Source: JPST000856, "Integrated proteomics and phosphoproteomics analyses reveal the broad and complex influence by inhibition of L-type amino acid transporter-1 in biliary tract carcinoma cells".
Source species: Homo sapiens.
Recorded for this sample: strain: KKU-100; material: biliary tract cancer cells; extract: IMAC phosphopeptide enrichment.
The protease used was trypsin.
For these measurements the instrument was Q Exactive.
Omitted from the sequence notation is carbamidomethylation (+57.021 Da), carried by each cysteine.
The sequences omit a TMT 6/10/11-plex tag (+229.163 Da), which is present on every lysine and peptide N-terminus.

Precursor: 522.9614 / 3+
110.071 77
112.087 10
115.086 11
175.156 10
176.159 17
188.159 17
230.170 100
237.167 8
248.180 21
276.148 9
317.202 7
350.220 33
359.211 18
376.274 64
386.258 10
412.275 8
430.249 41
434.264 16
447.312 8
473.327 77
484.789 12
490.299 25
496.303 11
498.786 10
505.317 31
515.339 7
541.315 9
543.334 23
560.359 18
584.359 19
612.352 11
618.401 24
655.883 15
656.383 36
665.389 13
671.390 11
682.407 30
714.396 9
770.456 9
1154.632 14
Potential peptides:
1. EALRVS[Phospho]EPK	very strong
Modified residues: phosphorylation on S6
Molecular formula: C60[13C]8H118N15[15N]2O22P
Calculated monoisotopic mass: 1565.8584 Da
Error: +2.5 ppm
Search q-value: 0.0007
Neutral mass: 1565.862 Da
Order not shown by the fragments: V5-E7
Annotated peaks: y1 +K = 376.274, y2 +P = 473.327, y2++ = 237.167, b1 +E = 359.211, b2 +A = 430.249, b3 +L = 543.334, b4++ +R = 350.220, y3-H2O = 584.359, y4-H3PO4 = 671.390, y5-H3PO4 = 770.456, b4-NH3 = 682.407, b6-H3PO4++ = 434.264, b7-H3PO4++ = 498.786, a3 = 515.339, prec-H3PO4+++ = 490.299, imm R-NH3 = 112.087, tag ion = 230.170